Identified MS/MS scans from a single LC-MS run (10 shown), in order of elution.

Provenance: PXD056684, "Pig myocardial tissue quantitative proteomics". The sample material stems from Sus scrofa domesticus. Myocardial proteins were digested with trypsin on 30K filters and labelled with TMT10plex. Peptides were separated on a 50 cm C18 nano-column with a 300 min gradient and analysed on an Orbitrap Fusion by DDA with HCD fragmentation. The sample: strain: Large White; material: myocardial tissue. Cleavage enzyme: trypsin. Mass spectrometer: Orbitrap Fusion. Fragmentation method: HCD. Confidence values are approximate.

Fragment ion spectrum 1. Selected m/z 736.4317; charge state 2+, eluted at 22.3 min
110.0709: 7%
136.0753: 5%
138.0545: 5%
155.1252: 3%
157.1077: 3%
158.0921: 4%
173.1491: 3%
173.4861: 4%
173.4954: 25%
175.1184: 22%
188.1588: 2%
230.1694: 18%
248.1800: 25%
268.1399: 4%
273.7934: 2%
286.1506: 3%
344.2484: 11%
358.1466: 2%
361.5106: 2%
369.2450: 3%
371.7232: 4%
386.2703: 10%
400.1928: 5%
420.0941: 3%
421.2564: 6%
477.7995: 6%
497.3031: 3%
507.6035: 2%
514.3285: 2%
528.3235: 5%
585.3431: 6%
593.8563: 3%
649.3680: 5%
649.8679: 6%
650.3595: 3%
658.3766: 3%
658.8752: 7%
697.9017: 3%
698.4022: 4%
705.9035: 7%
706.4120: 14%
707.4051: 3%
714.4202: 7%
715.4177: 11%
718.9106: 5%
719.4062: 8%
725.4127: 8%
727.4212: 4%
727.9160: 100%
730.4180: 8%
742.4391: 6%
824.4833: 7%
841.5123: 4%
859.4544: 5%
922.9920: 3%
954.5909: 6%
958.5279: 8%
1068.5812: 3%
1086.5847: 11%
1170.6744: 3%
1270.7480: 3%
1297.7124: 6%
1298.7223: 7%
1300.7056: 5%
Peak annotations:
y1-H2O 157.1077
y1-NH3 158.0921
y1 175.1184
intact tag 230.1694
y2-NH3 286.1506
b1 386.2703
y3-NH3 400.1928
b5 2+ 421.2564
b6 2+ 477.7995
b2-NH3 497.3031
b2 514.3285
b7 2+ 528.3235
b8 2+ 585.3431
b9 2+ 649.3680
b9 2+ isotope 649.8679
b4-NH3 725.4127
prec-H2O 2+ 727.4212
prec-NH3 2+ 727.9160
y6 730.4180
b4 742.4391
b5-NH3 824.4833
b5 841.5123
y7 859.4544
b6 954.5909
y8 958.5279
y9-H2O 1068.5812
y9 1086.5847
Match: [TMT6plex]-RQVEVLTNQR (almost certain)
Theoretical neutral mass: 1470.8470 Da
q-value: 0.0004
Observed mass: 1470.849 Da
Residues the ladder does not order: none

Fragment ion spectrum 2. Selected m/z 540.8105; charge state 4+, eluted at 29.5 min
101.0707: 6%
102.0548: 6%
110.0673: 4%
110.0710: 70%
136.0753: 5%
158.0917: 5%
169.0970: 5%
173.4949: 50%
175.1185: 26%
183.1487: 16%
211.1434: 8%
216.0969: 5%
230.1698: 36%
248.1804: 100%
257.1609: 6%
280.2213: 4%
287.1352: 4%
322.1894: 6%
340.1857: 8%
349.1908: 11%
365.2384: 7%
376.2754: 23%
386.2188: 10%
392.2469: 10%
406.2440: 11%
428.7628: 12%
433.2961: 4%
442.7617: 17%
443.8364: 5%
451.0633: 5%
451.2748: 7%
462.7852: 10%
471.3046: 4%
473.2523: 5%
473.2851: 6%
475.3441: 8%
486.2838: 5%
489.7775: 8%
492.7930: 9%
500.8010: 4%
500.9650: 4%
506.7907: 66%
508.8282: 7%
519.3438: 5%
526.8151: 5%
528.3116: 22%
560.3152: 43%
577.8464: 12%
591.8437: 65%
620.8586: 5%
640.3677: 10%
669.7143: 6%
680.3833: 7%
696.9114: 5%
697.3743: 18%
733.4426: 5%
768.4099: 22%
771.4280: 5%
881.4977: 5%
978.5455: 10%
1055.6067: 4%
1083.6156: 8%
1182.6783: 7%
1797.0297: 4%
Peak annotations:
imm. Q 101.0707
imm. E 102.0548
imm. H 110.0710
y1-NH3 158.0917
y1 175.1185
int PL-CO 183.1487
int PL 211.1434
int SQ 216.0969
intact tag 230.1698
y2-NH3 257.1609
int SQA 287.1352
b3 2+ 322.1894
y6-H2O 2+ 340.1857
y6 2+ 349.1908
b4 2+ 386.2188
b5 2+ 442.7617
y4 473.2851
y9 2+ 489.7775
b6 2+ 506.7907
y5 560.3152
b8 2+ 591.8437
b9 2+ 640.3677
b10 2+ 696.9114
y6 697.3743
y7 768.4099
b4 771.4280
y8 881.4977
y9 978.5455
b7 1083.6156
b8 1182.6783
Match: [TMT6plex]-RQEQIQAVPLAHSQAVR (almost certain)
Theoretical neutral mass: 2159.2126 Da
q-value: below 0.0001
Observed mass: 2159.213 Da
Residues the ladder does not order: R1-E3, Q14-V16

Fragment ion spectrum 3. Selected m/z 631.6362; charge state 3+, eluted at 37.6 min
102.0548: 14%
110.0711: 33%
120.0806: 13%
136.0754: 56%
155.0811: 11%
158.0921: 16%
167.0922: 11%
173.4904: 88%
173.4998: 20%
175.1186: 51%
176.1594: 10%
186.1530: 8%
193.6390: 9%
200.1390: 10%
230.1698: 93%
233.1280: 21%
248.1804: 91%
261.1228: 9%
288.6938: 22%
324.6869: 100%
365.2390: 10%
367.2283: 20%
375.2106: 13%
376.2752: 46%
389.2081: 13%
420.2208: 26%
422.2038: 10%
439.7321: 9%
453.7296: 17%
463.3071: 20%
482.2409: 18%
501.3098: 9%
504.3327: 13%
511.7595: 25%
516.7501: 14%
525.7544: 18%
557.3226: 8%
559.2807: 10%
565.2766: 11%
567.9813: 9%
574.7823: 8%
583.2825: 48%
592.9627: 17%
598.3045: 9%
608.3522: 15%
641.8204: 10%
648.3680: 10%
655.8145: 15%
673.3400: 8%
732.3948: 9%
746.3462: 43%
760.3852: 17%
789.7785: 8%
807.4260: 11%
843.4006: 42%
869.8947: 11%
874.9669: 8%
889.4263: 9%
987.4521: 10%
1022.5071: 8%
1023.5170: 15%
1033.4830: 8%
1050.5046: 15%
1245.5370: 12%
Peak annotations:
imm. E 102.0548
imm. F 120.0806
imm. Y 136.0754
y1-NH3 158.0921
y1 175.1186
b1 2+ 193.6390
intact tag 230.1698
int PY-CO 233.1280
int PY 261.1228
b3 2+ 324.6869
b4 2+ 389.2081
y4 420.2208
y7 2+ 422.2038
b5 2+ 453.7296
b6 2+ 482.2409
b7-H2O 2+ 516.7501
b7 2+ 525.7544
y5-H2O 565.2766
y5 583.2825
b3 648.3680
b9 2+ 655.8145
y6 746.3462
b4-NH3 760.3852
y7 843.4006
b5-NH3 889.4263
y9 987.4521
a7 1022.5071
b7-NH3 1033.4830
b7 1050.5046
y11 1245.5370
Match: [TMT6plex]-RFDEEGSPYYSSAR (almost certain)
Theoretical neutral mass: 1891.8903 Da
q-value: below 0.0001
Observed mass: 1891.887 Da
Residues the ladder does not order: F2-D3, S11-A13

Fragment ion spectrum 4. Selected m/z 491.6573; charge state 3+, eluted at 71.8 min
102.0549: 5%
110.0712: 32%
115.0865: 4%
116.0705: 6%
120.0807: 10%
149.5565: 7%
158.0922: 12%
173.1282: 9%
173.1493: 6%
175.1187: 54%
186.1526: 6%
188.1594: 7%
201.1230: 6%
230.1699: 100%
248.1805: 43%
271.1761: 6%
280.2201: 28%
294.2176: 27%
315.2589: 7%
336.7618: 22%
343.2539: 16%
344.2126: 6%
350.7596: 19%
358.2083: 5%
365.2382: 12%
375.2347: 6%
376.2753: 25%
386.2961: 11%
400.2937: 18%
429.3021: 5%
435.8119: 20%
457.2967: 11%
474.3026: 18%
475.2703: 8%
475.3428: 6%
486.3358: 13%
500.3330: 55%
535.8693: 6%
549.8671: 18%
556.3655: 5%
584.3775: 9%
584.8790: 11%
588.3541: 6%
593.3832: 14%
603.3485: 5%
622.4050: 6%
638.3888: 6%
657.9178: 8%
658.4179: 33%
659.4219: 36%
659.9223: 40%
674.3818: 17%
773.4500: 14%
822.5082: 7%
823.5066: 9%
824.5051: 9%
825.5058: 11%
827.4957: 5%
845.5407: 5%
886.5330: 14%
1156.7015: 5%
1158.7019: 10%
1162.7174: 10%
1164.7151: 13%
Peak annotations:
imm. E 102.0549
y1-NH3 158.0922
y1 175.1187
intact tag 230.1699
y2-NH3 271.1761
b1 2+ 294.2176
b2 2+ 350.7596
y3-NH3 358.2083
y3 375.2347
b3 2+ 400.2937
b4 2+ 435.8119
y4 474.3026
b5 2+ 500.3330
b6 2+ 549.8671
b7-H2O 2+ 584.3775
b7-H2O 2+ isotope 584.8790
b7 2+ 593.3832
y5 603.3485
y6 674.3818
y7 773.4500
y8 886.5330
Match: [TMT6plex]-K[TMT6plex]LVAEVSLR (almost certain)
Theoretical neutral mass: 1471.9492 Da
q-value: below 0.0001
Observed mass: 1471.950 Da
Residues the ladder does not order: none

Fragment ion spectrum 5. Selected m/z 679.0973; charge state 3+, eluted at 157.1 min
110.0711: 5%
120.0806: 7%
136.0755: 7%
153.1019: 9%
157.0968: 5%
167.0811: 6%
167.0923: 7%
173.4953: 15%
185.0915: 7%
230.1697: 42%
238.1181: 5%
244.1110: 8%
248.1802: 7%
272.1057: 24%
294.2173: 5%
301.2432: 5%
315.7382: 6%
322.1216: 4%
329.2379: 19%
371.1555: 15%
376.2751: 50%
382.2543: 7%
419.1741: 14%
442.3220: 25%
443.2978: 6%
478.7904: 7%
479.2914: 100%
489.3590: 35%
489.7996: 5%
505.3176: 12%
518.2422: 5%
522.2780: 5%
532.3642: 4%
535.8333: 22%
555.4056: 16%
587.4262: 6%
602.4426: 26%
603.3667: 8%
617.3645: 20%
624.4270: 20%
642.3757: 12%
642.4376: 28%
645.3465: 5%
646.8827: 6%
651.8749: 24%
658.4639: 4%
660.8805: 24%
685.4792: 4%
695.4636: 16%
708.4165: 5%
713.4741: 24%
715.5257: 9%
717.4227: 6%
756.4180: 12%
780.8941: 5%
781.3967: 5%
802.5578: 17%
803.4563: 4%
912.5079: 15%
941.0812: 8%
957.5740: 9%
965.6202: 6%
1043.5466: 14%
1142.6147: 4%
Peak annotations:
imm. Y 136.0755
int PS-CO 157.0968
int PS-H2O 167.0811
int PS 185.0915
intact tag 230.1697
b1 2+ 294.2173
int APSD 371.1555
y1 376.2751
b5 2+ 479.2914
y2 489.3590
b6 2+ 535.8333
b1 587.4262
y3 602.4426
b7 2+ 617.3645
b8-H2O 2+ 651.8749
b2 658.4639
b8 2+ 660.8805
b9-H2O 2+ 708.4165
y4 715.5257
b9 2+ 717.4227
y5 802.5578
b5 957.5740
y6 965.6202
Match: [TMT6plex]-K[TMT6plex]APSDLYSIILK[TMT6plex] (almost certain)
Theoretical neutral mass: 2034.2697 Da
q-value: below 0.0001
Observed mass: 2034.270 Da
Residues the ladder does not order: P3-D5

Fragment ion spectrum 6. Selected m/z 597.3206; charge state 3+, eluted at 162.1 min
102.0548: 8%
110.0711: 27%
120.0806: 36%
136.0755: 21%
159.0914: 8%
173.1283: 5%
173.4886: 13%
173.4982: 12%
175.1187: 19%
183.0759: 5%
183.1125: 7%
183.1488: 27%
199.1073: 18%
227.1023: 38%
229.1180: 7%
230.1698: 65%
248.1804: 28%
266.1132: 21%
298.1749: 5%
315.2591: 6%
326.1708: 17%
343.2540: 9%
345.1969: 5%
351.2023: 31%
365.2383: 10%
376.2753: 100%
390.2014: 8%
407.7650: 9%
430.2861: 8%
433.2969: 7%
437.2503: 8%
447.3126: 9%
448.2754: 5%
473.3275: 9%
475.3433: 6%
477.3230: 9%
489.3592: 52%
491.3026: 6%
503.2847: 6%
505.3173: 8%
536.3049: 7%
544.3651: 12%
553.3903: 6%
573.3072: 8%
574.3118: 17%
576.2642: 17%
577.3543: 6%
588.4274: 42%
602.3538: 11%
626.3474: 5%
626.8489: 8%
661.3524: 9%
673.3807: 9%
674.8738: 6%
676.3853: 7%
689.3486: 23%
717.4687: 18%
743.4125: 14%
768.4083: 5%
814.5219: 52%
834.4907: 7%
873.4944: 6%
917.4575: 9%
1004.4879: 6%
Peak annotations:
imm. E 102.0548
imm. H 110.0711
imm. Y 136.0755
y1 175.1187
intact tag 230.1698
b1 390.2014
y3 437.2503
y4 574.3118
b3 576.2642
a4 661.3524
y5 673.3807
b4 689.3486
y7 873.4944
b6 917.4575
b7 1004.4879
Match: [TMT6plex]-C[Carbamidomethyl]EGLIDSLVHYVR (almost certain)
Theoretical neutral mass: 1788.9395 Da
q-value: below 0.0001
Observed mass: 1788.940 Da
Residues the ladder does not order: E2-G3, I5-D6, Y11-V12

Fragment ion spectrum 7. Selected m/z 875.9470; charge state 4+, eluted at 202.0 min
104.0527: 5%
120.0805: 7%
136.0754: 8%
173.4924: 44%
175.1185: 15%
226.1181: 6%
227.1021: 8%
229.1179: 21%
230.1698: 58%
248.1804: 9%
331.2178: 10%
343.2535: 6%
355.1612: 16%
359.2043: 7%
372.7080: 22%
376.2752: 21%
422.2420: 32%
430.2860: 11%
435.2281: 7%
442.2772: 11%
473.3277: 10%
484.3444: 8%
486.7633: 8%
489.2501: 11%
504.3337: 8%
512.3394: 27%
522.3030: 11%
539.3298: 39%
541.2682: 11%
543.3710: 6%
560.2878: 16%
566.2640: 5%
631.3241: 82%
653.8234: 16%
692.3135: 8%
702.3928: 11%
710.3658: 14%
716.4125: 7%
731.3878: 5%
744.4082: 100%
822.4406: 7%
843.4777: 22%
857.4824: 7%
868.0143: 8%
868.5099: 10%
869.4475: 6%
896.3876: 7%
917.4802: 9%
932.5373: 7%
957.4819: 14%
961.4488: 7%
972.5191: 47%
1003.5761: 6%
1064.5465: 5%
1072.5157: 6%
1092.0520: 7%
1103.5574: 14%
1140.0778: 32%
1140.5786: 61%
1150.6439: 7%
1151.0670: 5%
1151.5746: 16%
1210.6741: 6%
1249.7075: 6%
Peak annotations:
imm. M 104.0527
y1 175.1185
intact tag 230.1698
y3 359.2043
b5 2+ 435.2281
b7 2+ 541.2682
b9 2+ 653.8234
b10 2+ 710.3658
y6 731.3878
b5 869.4475
y8 957.4819
Match: [TMT6plex]-M[Oxidation]QHLNPDPQLIPEQITTDINPEC[Carbamidomethyl]LVSPR (highly likely)
Theoretical neutral mass: 3499.7642 Da
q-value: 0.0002
Observed mass: 3499.759 Da
Residues the ladder does not order: M1-N5, P6-D7, P8-Q9, I11-N20, P21-E22, C23-V25, S26-P27

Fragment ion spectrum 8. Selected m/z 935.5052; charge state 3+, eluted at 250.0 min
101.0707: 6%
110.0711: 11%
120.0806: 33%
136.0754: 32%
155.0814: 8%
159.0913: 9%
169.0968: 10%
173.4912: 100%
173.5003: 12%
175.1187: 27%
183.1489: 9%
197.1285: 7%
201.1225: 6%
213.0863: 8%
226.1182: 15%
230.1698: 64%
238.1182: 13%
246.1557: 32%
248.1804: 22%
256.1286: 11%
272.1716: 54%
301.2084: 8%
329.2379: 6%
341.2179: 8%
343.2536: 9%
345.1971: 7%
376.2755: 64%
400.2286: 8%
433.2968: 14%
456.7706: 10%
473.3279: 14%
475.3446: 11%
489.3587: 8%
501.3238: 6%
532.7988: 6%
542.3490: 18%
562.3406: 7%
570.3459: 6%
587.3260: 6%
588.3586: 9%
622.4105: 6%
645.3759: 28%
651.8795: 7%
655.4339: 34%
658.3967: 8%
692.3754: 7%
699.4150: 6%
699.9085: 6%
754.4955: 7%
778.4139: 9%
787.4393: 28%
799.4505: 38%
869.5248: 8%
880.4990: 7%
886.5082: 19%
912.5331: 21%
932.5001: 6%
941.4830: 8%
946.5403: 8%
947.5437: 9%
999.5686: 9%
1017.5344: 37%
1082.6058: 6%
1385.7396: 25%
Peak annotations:
imm. F 120.0806
imm. Y 136.0754
y1 175.1187
intact tag 230.1698
int PAS-H2O 238.1182
y2 246.1557
int PAS 256.1286
b1 329.2379
a3 473.3279
b3 501.3238
b4-H2O 570.3459
b4 588.3586
b5 645.3759
y6 692.3754
b7 799.4505
b8 912.5331
b9 999.5686
y9 1017.5344
b10-H2O 1082.6058
y13 1385.7396
Match: [TMT6plex]-VTASGPGLSTYGVPASLPVEFAIDAR (highly likely)
Theoretical neutral mass: 2803.4959 Da
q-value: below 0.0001
Observed mass: 2803.494 Da
Residues the ladder does not order: T2-A3, P6-G7, T10-V13, P14-L17, P18-E20, F21-D24

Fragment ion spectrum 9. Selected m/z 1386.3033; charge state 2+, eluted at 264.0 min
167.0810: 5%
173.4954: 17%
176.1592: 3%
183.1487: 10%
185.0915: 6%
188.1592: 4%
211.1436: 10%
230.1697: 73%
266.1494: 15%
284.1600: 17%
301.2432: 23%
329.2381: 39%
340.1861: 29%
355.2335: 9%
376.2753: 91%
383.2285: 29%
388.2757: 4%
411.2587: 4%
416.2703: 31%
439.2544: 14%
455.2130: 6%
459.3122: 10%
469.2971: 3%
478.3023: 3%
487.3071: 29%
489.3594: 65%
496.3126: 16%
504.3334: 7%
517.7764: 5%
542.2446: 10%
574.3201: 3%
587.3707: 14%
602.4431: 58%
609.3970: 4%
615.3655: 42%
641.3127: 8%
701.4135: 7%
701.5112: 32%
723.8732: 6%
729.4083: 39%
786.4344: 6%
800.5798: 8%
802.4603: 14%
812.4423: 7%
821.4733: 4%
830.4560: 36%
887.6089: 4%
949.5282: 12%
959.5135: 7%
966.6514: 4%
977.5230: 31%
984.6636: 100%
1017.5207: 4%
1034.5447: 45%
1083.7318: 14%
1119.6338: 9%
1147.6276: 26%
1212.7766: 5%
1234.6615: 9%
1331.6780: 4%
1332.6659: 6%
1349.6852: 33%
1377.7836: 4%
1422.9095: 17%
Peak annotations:
int PS-H2O 167.0810
int PL-CO 183.1487
int PS 185.0915
int PL 211.1436
intact tag 230.1697
int VPS-H2O 266.1494
int VPS 284.1600
a1 301.2432
b1 329.2381
int PLE 340.1861
y1 376.2753
int VPSV 383.2285
a2 388.2757
b2 416.2703
int PLEV 439.2544
int DPLE 455.2130
a3 459.3122
b3-H2O 469.2971
b3 487.3071
y2 489.3594
int PSVVI 496.3126
a4 587.3707
y3 602.4431
int PSVVII 609.3970
b4 615.3655
a5 701.4135
y4 701.5112
b5 729.4083
y5 800.5798
a6 802.4603
b6-H2O 812.4423
b6 830.4560
y6 887.6089
a7 949.5282
b7-H2O 959.5135
y7-H2O 966.6514
b7 977.5230
y7 984.6636
b8-NH3 1017.5207
b8 1034.5447
y8 1083.7318
a9 1119.6338
b9 1147.6276
y9 1212.7766
b10 1234.6615
b11-H2O 1331.6780
b11-NH3 1332.6659
b11 1349.6852
prec-NH3 2+ 1377.7836
y11 1422.9095
Match: [TMT6plex]-VSAQNTFGISDPLEVPSVVIIK[TMT6plex] (almost certain)
Theoretical neutral mass: 2770.5886 Da
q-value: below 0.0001
Observed mass: 2770.592 Da
Residues the ladder does not order: P12-L13

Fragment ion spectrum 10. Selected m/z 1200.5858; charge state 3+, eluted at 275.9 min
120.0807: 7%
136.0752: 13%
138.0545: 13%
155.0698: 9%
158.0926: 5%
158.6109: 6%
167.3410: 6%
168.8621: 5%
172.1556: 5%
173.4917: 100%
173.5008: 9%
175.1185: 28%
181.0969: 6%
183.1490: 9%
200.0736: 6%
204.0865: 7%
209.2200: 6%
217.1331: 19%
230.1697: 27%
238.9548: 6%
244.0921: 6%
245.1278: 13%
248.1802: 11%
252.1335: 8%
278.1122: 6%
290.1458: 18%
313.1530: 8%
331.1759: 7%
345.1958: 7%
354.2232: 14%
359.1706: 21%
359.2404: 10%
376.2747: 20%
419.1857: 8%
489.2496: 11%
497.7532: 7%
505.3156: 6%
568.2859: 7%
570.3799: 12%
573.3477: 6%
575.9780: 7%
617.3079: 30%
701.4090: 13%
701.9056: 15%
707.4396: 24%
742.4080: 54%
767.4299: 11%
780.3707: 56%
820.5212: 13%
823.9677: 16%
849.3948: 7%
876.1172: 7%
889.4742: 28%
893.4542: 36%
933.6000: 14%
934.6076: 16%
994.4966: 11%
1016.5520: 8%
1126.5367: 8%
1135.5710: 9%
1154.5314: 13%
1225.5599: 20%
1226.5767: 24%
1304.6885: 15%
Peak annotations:
imm. F 120.0807
imm. Y 136.0752
y1-NH3 158.0926
y1 175.1185
intact tag 230.1697
y2 290.1458
b1 345.1958
int PFN 359.1706
y3 419.1857
b3 489.2496
b5 617.3079
y6 742.4080
b6 780.3707
y7 889.4742
b7 893.4542
b8 994.4966
a9 1126.5367
b9 1154.5314
b10 1225.5599
y11 1304.6885
Match: [TMT6plex]-DGSGAYITC[Carbamidomethyl]APFNPTATENVSTNIFPLLEDR (highly likely)
Theoretical neutral mass: 3598.7453 Da
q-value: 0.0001
Observed mass: 3598.736 Da
Residues the ladder does not order: G2-S3, G4-A5, P11-V20, S21-I24, P26-L28
Probably co-isolated: [TMT6plex]-VLGAHIIGPGAGEMINEAALALEYGASC[Carbamidomethyl]EDIAR (3+, m/z 1199.95): y3 359.2404, b4 570.3799, b5 707.4396, b6 820.5212, b7 933.6000